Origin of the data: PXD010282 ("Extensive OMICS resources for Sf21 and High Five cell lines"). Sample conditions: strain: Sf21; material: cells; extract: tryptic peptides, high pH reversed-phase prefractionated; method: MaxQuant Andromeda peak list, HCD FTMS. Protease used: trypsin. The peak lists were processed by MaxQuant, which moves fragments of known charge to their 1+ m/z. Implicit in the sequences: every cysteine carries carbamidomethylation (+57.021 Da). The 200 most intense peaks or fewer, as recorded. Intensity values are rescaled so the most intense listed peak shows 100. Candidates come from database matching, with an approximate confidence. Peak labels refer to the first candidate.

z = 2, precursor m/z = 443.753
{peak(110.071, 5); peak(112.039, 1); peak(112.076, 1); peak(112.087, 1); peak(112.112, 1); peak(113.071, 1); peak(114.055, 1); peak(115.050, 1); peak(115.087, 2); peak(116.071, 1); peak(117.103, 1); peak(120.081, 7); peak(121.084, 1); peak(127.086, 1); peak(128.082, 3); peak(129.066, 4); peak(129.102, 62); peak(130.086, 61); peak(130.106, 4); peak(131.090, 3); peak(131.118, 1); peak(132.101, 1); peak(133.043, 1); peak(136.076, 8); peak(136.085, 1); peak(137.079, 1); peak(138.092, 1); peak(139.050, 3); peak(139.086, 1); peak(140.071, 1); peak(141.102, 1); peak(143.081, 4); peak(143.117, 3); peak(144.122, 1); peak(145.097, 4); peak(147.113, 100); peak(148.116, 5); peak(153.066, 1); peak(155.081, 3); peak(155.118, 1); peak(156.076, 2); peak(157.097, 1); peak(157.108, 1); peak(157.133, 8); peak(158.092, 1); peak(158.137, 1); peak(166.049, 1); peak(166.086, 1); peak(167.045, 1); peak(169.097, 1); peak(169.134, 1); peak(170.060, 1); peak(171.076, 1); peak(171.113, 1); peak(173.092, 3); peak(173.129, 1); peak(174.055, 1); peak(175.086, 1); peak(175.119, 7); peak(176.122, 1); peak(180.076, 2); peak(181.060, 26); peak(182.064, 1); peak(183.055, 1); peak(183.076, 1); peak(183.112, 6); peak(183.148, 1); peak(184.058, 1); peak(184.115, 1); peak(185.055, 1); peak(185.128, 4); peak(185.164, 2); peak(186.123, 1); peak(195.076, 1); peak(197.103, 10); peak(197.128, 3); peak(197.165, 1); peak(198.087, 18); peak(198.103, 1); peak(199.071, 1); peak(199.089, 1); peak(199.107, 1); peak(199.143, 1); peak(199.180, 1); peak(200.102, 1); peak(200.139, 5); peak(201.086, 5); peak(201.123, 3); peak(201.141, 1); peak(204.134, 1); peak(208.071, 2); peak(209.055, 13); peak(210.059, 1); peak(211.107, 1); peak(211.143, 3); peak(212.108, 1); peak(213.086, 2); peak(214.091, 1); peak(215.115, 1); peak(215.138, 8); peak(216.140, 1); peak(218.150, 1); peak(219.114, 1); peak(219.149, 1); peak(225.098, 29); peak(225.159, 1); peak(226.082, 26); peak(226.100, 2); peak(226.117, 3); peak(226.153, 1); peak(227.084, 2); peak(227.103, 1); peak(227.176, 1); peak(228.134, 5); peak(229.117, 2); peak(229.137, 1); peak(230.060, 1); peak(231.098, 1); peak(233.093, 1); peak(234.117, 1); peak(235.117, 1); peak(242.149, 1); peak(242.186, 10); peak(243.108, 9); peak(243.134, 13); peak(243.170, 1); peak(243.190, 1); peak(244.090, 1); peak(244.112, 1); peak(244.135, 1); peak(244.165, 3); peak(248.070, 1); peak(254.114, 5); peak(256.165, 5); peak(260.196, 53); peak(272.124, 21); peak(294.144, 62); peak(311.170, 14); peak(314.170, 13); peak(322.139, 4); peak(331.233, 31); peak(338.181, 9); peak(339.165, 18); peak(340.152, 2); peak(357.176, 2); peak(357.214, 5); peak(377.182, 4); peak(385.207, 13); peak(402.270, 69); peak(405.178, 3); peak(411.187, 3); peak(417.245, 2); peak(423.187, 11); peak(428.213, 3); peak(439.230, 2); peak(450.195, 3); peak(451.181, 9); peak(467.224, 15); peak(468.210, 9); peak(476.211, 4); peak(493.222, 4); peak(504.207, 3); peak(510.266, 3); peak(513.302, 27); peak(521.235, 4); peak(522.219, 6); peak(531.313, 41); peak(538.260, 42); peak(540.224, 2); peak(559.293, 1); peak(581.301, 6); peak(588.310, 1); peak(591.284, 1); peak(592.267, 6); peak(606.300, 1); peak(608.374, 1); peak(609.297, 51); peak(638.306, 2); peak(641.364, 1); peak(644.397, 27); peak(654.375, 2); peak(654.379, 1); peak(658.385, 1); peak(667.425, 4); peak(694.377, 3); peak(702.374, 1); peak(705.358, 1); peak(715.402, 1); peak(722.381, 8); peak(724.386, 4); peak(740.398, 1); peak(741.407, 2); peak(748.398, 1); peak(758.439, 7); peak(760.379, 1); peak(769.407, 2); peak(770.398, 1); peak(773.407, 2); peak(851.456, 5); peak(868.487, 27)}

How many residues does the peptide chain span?
Length: 8 residues.

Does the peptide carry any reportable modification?
Negative.

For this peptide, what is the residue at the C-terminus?
K, lysine.

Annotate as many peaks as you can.
y_1 147.113 | y_2 260.196 | y_3 331.233 | y_4 402.270 | y_5 531.313 | y_6 644.397 | y_7 758.439 | b_2 243.108 | b_7 740.398 | y_1-H2O 129.102 | y_1-NH3 130.086 | y_2-H2O 242.186 | y_2-NH3 243.170 | y_5-H2O 513.302 | y_7-NH3 741.407 | b_2-H2O 225.098 | b_2-NH3 226.082 | b_3-H2O 338.181 | b_3-NH3 339.165 | b_4-H2O 467.224 | b_4-NH3 468.210 | b_5-H2O 538.260 | b_6-H2O 609.297 | b_7-H2O 722.381 | a_2 215.115 | int AA-CO 115.087 | int AA 143.081 | int AL-CO 157.133 | int EA-CO 173.092 | int EA-H2O 183.076 | int AL 185.128 | int NL-CO 200.139 | int EA 201.086 | int LE-CO 215.138 | int NL 228.134 | int LE 243.134 | int EAA-H2O 254.114 | int AAL 256.165 | int EAA 272.124 | int LEA 314.170 | int NLE 357.176 | int LEAA 385.207 | int NLEA 428.213 | y_1-H2O M+1 130.106 | y_1-NH3 M+1 131.090 | y_1 M+1 148.116 | int AL-CO M+1 158.137 | int NL-CO M+1 201.141 | int LE-CO M+1 216.140 | b_2-H2O M+1 226.100 | int NL M+1 229.137

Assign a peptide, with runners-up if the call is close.
QNLEAALK (firm, 99%)

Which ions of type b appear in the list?
b2 and b7.

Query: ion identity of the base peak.
m/z 147.113 is assigned as y_1, that is, the last residue (K), charge 1+.

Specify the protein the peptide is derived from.
Oligomycin sensitivity conferral protein (LOC118276208, A0A2H1VHR2, Spodoptera frugiperda), residues 151 to 158 (not unique: other genes encoding it, 1).